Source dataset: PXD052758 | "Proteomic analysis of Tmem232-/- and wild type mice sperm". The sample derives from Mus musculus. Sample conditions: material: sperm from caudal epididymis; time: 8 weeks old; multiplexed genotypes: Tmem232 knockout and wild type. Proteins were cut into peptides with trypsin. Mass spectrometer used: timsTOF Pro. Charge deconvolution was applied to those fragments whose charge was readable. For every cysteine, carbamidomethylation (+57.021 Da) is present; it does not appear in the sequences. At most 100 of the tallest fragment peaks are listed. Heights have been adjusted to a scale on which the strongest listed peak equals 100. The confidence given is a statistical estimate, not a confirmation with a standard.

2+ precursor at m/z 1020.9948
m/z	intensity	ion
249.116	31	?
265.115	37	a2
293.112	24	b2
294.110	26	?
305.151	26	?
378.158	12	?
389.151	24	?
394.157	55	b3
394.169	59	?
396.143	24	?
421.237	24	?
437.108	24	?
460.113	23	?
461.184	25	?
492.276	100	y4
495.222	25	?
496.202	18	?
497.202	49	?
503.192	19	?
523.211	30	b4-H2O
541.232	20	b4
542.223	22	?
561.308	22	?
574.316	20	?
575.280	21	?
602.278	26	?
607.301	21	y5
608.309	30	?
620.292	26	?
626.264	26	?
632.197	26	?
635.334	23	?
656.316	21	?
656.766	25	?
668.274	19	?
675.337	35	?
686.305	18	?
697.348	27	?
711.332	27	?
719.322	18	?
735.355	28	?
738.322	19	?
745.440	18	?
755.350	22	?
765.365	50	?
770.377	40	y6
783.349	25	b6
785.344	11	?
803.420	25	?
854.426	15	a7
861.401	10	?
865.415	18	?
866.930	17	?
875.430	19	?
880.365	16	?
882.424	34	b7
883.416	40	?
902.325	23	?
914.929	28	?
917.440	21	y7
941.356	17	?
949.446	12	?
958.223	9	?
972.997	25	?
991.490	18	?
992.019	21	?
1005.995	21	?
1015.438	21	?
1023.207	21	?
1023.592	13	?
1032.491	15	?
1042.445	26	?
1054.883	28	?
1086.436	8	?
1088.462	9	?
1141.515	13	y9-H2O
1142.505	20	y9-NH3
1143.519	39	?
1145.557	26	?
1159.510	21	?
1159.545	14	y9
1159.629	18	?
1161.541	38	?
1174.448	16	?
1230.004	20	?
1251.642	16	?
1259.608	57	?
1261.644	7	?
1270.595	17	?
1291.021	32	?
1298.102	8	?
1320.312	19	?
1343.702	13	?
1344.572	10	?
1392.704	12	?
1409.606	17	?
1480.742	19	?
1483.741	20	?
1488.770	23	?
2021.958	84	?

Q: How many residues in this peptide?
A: Residues: 16.

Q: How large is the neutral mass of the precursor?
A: The neutral mass is 2039.975 Da, from (m/z − 1.00728) × 2.

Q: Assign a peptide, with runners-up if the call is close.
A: {"YETFELVQNFYDPTFK": "90%"}

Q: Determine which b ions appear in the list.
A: b2, b3, b4, b6 and b7.

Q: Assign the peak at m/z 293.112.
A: Peak m/z 293.112 -> b2: the first 2 residues (YE), charge 1+.